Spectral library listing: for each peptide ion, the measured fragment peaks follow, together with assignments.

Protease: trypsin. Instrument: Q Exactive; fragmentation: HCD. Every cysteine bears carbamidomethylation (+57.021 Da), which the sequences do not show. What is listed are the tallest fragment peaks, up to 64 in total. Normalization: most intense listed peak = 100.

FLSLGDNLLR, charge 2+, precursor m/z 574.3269
84.045	5	?
84.081	3	?
86.097	92	imm(L/I)
96.820	10	?
98.611	5	?
101.071	5	?
102.055	3	?
116.053	2	?
120.081	92	imm(F)
129.102	7	?
130.086	2	?
131.118	12	?
136.076	7	?
143.118	8	int. LG-CO
147.112	5	?
157.133	2	?
159.091	4	?
169.097	3	?
171.112	5	int. LG
173.128	15	int. LS-CO
175.119	13	y1
185.110	8	?
197.128	4	?
201.123	12	int. LS
213.105	3	?
225.123	6	?
233.165	91	a2
241.100	5	?
242.150	20	?
244.166	7	?
258.144	2	int. SLG
260.196	4	?
261.159	36	b2
288.202	4	y2
296.196	3	?
330.180	13	b3-H2O
331.197	7	?
332.160	3	?
338.152	2	?
348.192	13	b3
391.747	4	?
415.269	3	?
440.274	21	?
508.303	5	?
515.329	15	y4
532.287	3	?
546.290	3	?
557.303	3	?
630.360	6	y5
645.389	3	?
687.377	49	y6
710.419	8	?
719.421	4	?
782.478	3	?
791.460	4	?
792.469	6	?
800.462	22	y7
869.477	2	y8-H2O
870.467	3	y8-NH3
879.544	7	?
887.492	100	y8
904.551	9	?
905.548	12	?
1000.570	7	y9
Probability: 0.99

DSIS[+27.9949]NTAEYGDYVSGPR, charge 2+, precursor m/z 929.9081
129.102	27	?
136.076	37	imm(Y)
143.118	16	?
171.112	14	?
173.128	37	?
175.119	60	y1
201.123	47	?
207.113	14	?
216.097	14	?
272.171	20	y2
279.097	23	?
298.140	40	b3-H2O
329.191	23	y3
363.129	19	?
374.215	15	?
416.225	43	y4
462.196	16	?
515.293	18	y5
526.194	26	?
535.224	19	?
567.281	59	?
615.844	23	?
632.304	15	?
646.270	17	b6
678.359	32	y6
697.340	15	?
704.330	27	?
746.345	34	?
756.848	44	?
790.373	14	?
833.377	17	y8-NH3
850.406	91	y8
859.429	49	?
876.863	34	?
890.395	93	?
895.425	18	?
911.434	16	?
912.434	22	?
920.451	16	?
920.923	27	?
924.525	17	?
972.501	16	?
1003.481	54	?
1013.466	93	y9
1059.535	21	?
1116.488	25	?
1124.510	15	y10-H2O
1132.525	39	?
1142.509	100	y10
1173.580	14	?
1213.544	86	y11
1226.644	28	?
1227.609	71	?
1233.570	99	?
1260.619	20	?
1314.594	27	y12
1332.646	29	?
1386.750	17	?
1402.718	15	?
1403.727	19	?
1428.631	17	y13
1512.691	20	?
1543.656	26	y14
1559.802	43	?
Probability: 0.90